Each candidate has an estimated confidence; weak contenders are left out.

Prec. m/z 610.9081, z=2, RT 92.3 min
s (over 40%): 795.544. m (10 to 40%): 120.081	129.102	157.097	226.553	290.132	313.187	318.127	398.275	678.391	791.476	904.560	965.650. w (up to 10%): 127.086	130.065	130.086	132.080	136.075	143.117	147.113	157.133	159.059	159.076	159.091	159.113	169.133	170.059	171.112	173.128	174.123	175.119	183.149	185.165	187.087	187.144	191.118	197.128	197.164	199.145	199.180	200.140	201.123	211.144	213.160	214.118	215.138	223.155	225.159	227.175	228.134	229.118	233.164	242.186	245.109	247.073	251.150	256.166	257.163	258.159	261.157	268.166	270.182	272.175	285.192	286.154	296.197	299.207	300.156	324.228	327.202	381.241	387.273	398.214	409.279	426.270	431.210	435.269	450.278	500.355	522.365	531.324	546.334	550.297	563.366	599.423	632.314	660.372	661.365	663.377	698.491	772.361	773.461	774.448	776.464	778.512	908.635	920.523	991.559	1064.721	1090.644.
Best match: GVVGIPVVLIVR, probability 99%
Molecular formula: C58H105N15O13 | Error: +0.0 ppm | Bonds covered: 9 of 11 | Species: Fervidobacterium pennivorans | Neutral mass: 1219.802 Da | Cleavage: one end was not made by the enzyme | Order not fixed by the main ion series: G1-V2, I10-V11
Peak annotations: 129.102 [a2] | 157.097 [b2] | 175.119 [y1] | 256.166 [b3] | 257.163 [y2-NH3] | 268.166 [int(GIP)] | 270.182 [int(VGI)] | 285.192 [a4] | 296.197 [int(PVV)] | 313.187 [b4] | 387.273 [y3] | 398.275 [y7++] | 409.279 [int(IPVV)] | 426.270 [b5] | 500.355 [y4] | 522.365 [int(PVVLI)] | 599.423 [y5] | 698.491 [y6] | 778.512 [y7-NH3] | 795.544 [y7] | 908.635 [y8] | 965.650 [y9] | 1064.721 [y10]

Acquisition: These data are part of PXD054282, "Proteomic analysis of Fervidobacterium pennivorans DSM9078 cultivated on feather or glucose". Taxon: Fervidobacterium pennivorans DSM 9078. Sample conditions: strain: DSM 9078; genome: CP003260. Proteins were subjected to digestion with trypsin. Data were collected on Orbitrap Exploris 480.